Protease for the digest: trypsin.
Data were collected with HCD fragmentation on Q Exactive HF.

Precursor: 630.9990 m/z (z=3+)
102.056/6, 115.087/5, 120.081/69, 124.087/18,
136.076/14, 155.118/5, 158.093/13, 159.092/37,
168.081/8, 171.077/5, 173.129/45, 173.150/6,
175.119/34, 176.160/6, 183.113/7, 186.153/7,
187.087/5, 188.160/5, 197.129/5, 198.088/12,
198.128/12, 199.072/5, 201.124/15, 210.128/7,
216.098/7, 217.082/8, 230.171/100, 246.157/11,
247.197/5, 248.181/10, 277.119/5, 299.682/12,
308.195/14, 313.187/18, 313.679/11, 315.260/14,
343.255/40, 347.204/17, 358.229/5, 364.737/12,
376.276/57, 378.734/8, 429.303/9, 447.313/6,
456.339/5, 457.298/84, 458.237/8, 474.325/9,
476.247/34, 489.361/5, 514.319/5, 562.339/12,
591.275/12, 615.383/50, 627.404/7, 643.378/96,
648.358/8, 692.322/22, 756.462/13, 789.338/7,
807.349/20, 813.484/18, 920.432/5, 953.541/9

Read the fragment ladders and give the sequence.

Neutral mass 1889.975 Da (precursor m/z 630.9990, 3+).

y series (read from the C-terminus; start 19.018, water plus a proton):
y1 175.119: +156.101 = R
y2 246.157: +71.038 = A
y3 347.204: +101.047 = T
y4 476.247: +129.043 = E
y5 591.275: +115.028 = D
y6 692.322: +101.047 = T
y7 807.349: +115.027 = D
y8 920.432: +113.083 = L/I
Delta (MH+ - last y): 970.55 = an open gap

In the b series, reading runs from the N-terminus and begins at a proton (1.007):
b1 343.255: +342.248 = L/I with the terminal +229.16
b2 457.298: +114.043 = N
b3 643.378: +186.080 = W
b4 756.462: +113.084 = L/I
b5 813.484: +57.022 = G

Between the cleavages of b 813.484 and y 920.432, by the precursor mass: 158.07 = a gap consistent with A + S, or G + T

Combined: (tmt)-LNWLG[158.07]LDTDETAR. These steps give only the mass of each gap. Mass does not tell L from I, so L stands for either.

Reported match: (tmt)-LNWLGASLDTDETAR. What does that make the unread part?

The gap of 158.07 is AS, calculated 158.069.
Calculated mass 1889.969 Da; observed 1889.975 Da.

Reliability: very high, 99%
Peak labels: 175.119 (y1+) | 246.157 (y2+) | 347.204 (y3+) | 476.247 (y4+) | 591.275 (y5+) | 692.322 (y6+) | 807.349 (y7+) | 920.432 (y8+) | 343.255 (b1+) | 457.298 (b2+) | 643.378 (b3+) | 756.462 (b4+) | 813.484 (b5+) | 158.093 (y1-NH3+) | 458.237 (y4-H2O+) | 789.338 (y7-H2O+) | 953.541 (b7-H2O+) | 315.260 (a1+) | 429.303 (a2+) | 615.383 (a3+) | 173.129 (int(SL-CO)) | 183.113 (int(SL-H2O)) | 198.088 (int(GAS-H2O)) | 199.072 (int(DT-H2O)) | 201.124 (int(SL)) | 216.098 (int(GAS)) | 217.082 (int(DT)) | 102.056 (imm. E) | 159.092 (imm. W) | 230.171 (tag ion)